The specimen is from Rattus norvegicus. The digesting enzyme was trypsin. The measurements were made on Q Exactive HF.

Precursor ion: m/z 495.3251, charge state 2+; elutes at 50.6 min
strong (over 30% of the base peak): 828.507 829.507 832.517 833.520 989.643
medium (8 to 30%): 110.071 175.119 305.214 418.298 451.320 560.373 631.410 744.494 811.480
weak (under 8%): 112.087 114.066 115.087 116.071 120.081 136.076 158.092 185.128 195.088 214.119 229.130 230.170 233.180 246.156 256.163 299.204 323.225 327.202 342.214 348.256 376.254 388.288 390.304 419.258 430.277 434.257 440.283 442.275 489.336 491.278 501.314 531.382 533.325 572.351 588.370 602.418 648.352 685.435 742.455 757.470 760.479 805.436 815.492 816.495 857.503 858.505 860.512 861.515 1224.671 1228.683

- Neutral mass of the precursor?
  (m/z − 1.00728) × 2 = 988.636 Da.

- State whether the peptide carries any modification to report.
  Yes. Modification list: a TMTpro tag on the N-terminus.

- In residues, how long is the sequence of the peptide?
  Peptide length = 7 residues.

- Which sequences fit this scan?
  [TMTpro]-LAAALAR 99%

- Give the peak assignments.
  - 175.119: y1
- 246.156: y2
- 430.277: y4
- 501.314: y5
- 572.351: y6
- 418.298: b1
- 489.336: b2
- 560.373: b3
- 631.410: b4
- 744.494: b5
- 158.092: y1-NH3
- 229.130: y2-NH3
- 342.214: y3-NH3
- 390.304: a1
- 989.643: prec
- 112.087: immonium R-NH3
- 305.214: intact tag

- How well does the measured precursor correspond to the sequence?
  A theoretical m/z of 495.3250 puts the error at +0.2 ppm.

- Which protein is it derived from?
  Protein phosphatase 1E (Ppm1e, Q80Z30), residues 158 to 164 (other genes whose proteins hold it: 7).